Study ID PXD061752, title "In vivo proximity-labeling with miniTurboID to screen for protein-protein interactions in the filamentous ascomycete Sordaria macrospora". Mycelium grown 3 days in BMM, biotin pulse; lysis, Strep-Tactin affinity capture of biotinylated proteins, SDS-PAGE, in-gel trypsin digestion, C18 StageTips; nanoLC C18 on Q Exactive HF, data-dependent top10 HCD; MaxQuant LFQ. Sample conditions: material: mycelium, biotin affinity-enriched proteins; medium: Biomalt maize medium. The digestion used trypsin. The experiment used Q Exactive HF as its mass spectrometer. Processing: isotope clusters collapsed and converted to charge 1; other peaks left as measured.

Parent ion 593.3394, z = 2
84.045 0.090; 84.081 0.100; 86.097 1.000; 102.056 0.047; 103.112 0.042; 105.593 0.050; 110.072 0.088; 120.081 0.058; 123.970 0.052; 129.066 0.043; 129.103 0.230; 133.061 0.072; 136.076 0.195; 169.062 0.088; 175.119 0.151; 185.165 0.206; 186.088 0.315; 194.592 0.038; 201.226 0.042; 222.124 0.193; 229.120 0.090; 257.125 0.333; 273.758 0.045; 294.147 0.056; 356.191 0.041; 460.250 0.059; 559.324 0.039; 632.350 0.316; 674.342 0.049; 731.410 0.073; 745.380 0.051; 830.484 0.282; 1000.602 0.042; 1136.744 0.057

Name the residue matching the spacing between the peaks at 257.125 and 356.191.
Difference 99.066, in line with valine (V) (residue mass 99.068).

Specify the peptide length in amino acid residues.
Number of residues: 12.

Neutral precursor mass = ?
Result 1184.664 Da; calc: (m/z − 1.00728) × 2.

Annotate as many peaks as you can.
84.045: Q-NH3 immonium
120.081: F immonium
169.062: b2-NH3+
175.119: y1+
186.088: b2+
257.125: b3+
356.191: b4+
632.350: y6+
731.410: y7+
830.484: y8+
1000.602: y10+

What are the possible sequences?
- GQAVVVPGVGFR (firm, 99%)